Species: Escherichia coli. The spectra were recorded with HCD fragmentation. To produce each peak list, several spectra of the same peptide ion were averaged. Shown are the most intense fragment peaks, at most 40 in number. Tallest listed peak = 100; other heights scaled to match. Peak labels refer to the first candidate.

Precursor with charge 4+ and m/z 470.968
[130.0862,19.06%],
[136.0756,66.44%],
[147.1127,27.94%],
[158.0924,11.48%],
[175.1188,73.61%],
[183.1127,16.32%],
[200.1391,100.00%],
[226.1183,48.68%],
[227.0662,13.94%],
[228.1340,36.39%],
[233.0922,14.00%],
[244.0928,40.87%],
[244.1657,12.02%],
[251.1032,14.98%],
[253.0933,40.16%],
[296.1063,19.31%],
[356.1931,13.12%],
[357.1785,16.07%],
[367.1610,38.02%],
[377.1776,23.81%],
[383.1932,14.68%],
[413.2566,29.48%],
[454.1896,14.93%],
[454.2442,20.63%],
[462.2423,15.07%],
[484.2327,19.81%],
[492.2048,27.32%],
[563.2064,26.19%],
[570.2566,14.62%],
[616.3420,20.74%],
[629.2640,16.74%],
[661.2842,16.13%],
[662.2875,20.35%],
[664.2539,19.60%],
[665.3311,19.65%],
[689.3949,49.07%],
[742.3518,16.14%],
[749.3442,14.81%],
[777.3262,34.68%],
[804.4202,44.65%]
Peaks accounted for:
y1+ +R: 175.12
y3+ +SD: 377.18
y4+ +D: 492.20
y5+ +H: 629.26
y6+ +I: 742.35
y8++ +PQ: 484.23
b4+: 563.21
b5+ +T: 664.25
b9++: 570.26
y1-NH3+: 158.09
Candidate: RMC[Carbamidomethyl]DTIHPQIHDSDR
Estimated probability: 99%
Molecular formula: C75H121N27O26S2; Share of listed intensity explained: 23%; Species: Escherichia coli; Order taken from the database: R1-D4, I6-H7, P8-Q9, S13-D14